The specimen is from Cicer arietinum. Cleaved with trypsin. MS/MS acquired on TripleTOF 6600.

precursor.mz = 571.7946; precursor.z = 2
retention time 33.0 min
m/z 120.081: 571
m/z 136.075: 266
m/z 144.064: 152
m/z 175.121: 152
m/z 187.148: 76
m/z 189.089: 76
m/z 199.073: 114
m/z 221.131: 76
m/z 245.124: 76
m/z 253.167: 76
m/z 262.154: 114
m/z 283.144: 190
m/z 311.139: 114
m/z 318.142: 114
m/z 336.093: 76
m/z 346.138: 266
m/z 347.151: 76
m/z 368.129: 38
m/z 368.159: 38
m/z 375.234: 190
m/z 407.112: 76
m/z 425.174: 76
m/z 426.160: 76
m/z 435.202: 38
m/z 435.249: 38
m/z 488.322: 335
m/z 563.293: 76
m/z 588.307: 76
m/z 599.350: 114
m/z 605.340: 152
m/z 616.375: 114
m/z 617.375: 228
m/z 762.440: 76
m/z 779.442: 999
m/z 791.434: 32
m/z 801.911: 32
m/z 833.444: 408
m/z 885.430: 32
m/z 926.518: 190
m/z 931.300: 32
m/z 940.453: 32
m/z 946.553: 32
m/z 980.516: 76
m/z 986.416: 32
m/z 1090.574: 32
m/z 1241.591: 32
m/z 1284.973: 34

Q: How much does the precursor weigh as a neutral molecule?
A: 1141.575 Da [(m/z − 1.00728) × 2].

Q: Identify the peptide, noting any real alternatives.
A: DTFYQILSR - confident, 99%

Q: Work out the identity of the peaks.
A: 175.12 = y1; 262.15 = y2; 375.23 = y3; 488.32 = y4; 616.38 = y5; 779.44 = y6; 926.52 = y7; 245.12 = y2-NH3; 599.35 = y5-NH3; 199.07 = b2-H2O; 346.14 = b3-H2O; 189.09 = a2; 563.29 = precursor-NH3^2; 283.14 = internal FY-CO; 311.14 = internal FY; 120.08 = imm(F); 136.08 = imm(Y)